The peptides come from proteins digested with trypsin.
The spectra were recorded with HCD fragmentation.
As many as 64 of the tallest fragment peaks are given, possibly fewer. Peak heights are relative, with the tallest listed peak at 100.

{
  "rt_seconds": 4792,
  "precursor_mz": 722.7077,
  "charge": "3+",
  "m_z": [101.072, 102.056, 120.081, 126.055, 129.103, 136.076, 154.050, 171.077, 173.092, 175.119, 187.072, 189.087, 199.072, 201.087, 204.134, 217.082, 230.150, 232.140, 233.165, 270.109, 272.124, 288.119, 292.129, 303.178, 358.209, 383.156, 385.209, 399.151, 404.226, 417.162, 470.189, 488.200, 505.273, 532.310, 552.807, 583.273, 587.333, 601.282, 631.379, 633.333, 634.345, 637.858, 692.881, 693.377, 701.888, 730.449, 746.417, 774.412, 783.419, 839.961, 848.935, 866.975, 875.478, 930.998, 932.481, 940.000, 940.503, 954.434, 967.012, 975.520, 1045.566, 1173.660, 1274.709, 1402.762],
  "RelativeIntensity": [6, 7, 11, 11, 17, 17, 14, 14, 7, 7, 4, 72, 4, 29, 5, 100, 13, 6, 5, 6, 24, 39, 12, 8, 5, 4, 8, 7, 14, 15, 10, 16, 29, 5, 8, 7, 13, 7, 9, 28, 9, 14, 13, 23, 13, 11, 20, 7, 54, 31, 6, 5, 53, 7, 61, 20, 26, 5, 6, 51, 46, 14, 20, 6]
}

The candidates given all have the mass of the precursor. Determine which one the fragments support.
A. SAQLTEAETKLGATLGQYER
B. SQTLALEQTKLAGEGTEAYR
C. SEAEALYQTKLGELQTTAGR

SEAEALYQTKLGELQTTAGR, labeled C. Compare the matched b and y ions: 2 for A, 1 for B and 25 for C.

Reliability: secure
Interpreted peaks: 101.072: imm(Q); 102.056: imm(E); 136.076: imm(Y); 173.092: internal TA; 175.119: y(1); 187.072: internal GE; 189.087: a(2); 199.072: b(2)-H2O; 201.087: internal EA; 217.082: b(2); 230.150: internal TK; 232.140: y(2); 270.109: b(3)-H2O; 272.124: internal AEA; 288.119: b(3); 292.129: internal YQ; 303.178: y(3); 358.209: internal QTK; 385.209: internal AEAL; 399.151: b(4)-H2O; 404.226: y(4); 417.162: b(4); 470.189: b(5)-H2O; 488.200: b(5); 505.273: y(5); 583.273: b(6)-H2O; 587.333: y(11)^2; 601.282: b(6); 633.333: y(6); 637.858: y(12)^2; 692.881: y(13)-H2O^2; 693.377: y(13)-NH3^2; 701.888: y(13)^2; 746.417: y(7); 774.412: y(14)-H2O^2; 783.419: y(14)^2; 839.961: y(15)^2; 875.478: y(16)^2; 930.998: y(17)-H2O^2; 932.481: y(9); 940.000: y(17)^2; 940.503: y(17)^2 isotope; 967.012: y(18)-NH3^2; 975.520: y(18)^2; 1045.566: y(10); 1173.660: y(11); 1274.709: y(12); 1402.762: y(13)